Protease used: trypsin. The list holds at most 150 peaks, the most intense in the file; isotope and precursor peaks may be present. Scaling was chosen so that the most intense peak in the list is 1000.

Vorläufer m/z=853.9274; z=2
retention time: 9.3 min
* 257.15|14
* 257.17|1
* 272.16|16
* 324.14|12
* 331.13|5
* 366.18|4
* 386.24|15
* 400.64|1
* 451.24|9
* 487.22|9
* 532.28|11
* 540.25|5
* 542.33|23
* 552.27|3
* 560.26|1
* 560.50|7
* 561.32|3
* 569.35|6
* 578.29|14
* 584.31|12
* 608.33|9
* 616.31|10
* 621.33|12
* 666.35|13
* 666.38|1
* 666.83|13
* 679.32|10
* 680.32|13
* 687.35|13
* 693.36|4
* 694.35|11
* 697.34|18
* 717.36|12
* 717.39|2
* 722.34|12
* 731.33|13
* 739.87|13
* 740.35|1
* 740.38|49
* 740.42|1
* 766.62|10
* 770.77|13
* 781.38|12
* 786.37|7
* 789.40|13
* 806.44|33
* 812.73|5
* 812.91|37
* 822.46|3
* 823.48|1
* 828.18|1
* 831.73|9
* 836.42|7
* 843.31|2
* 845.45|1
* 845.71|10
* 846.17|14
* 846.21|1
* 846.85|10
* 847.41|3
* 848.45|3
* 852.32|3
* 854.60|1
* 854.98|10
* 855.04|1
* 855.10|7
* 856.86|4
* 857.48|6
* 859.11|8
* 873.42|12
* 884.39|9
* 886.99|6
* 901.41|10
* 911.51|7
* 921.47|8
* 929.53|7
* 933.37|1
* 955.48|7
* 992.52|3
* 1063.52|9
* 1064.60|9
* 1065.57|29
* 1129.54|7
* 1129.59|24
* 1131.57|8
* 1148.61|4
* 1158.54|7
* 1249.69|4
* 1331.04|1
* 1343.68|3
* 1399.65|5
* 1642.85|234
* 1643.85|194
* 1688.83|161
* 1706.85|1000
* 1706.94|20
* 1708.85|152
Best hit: EVFTTHADLSGVM(ox)GVK, fairly confident, 90%
PTMs: oxidation on M13
Elemental formula: C74H119N19O25S
Precursor error: +3.4 ppm
Explained intensity: 49%
Observed mass: 1705.840 Da
Order not shown by the fragments: S10-G11, V12-G14, V15-K16
Marked peaks:
386.24: y4-CH4SO
532.28: y5-NH3
578.29: b5
666.35: y13(2+)
693.36: y7
697.34: b6-H2O
722.34: b14-H2O(2+)
731.33: b14(2+)
739.87: y14(2+)
786.37: b7
789.40: y15(2+)
806.44: y8
857.48: y9-CH4SO
901.41: b8
921.47: y9
992.52: y10
1065.57: y11-CH4SO
1129.59: y11
1158.54: b11
1706.85: prec